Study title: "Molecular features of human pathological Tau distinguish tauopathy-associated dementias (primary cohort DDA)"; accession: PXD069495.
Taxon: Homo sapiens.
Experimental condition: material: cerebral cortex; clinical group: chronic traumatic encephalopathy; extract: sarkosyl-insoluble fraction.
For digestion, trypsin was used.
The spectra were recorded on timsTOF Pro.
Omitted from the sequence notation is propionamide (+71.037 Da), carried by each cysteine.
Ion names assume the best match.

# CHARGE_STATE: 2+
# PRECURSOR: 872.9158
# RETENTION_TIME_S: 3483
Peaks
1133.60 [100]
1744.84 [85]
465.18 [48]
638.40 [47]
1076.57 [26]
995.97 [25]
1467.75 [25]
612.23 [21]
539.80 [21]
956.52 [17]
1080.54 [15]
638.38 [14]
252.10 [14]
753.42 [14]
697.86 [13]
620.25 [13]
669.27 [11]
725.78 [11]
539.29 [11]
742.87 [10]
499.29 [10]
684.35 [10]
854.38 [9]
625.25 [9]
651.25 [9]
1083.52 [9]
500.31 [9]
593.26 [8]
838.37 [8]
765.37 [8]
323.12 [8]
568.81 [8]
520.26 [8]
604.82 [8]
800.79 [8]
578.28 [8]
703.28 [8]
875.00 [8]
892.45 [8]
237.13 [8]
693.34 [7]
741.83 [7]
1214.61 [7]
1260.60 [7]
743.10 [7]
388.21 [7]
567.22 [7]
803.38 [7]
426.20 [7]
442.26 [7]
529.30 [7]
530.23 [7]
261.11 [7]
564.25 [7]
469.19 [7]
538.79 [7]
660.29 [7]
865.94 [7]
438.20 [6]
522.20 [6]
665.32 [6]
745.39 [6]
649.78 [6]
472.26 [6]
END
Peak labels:
- a2, 237.13
- b4-H2O, 465.18
- y10(2+), 538.79
- internal-PPEDPG, 593.26
- b5, 612.23
- y6, 638.40
- b6-H2O, 651.25
- y7, 753.42
- y10, 1076.57
- y11, 1133.60
Leading candidate: TYSMEGPPEDPGIVPR, highly likely
PTMs: none; Molecular formula: C76H117N19O26S; Mass error: +1.9 ppm; Explained intensity: 33%; Bonds covered: 4 of 15; Measured neutral mass: 1743.817 Da; Order taken from the database: T1-E5, P7-E9, P11-R16